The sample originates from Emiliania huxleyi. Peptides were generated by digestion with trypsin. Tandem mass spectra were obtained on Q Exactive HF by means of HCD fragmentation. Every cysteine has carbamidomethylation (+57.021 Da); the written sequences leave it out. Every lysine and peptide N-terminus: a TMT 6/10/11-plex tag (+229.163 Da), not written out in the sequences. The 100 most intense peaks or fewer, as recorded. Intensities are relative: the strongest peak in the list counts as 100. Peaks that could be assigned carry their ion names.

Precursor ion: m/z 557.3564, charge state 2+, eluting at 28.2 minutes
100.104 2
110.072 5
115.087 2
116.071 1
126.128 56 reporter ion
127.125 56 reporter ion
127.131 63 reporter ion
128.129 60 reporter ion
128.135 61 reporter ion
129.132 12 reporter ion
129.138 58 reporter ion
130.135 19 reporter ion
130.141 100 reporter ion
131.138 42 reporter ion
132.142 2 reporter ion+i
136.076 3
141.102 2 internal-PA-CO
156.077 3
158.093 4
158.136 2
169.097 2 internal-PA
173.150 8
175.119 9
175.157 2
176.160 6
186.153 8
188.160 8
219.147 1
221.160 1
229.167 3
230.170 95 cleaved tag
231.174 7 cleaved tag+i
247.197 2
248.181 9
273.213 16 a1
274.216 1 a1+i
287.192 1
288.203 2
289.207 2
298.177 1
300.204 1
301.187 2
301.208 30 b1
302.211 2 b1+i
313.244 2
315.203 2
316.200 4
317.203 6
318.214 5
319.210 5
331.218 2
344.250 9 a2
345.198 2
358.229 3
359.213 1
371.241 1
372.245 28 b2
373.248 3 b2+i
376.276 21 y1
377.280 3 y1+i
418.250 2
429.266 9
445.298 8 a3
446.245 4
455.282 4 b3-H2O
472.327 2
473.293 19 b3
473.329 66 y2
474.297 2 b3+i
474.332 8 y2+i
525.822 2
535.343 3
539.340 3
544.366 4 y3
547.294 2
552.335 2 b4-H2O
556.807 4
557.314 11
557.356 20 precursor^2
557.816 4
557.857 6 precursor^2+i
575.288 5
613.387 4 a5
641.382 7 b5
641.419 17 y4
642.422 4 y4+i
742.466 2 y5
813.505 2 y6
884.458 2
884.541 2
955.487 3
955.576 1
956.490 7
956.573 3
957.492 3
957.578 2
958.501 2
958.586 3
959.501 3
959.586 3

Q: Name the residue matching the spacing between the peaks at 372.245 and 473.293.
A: Delta = 101.048; match: threonine (T) (residue mass 101.048).

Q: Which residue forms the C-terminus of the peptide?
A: K = lysine.

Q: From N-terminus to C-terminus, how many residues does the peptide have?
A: 7 residues in total.

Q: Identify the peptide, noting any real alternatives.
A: AATPAPK [99%]

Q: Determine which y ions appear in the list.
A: y1, y2, y3, y4, y5 and y6.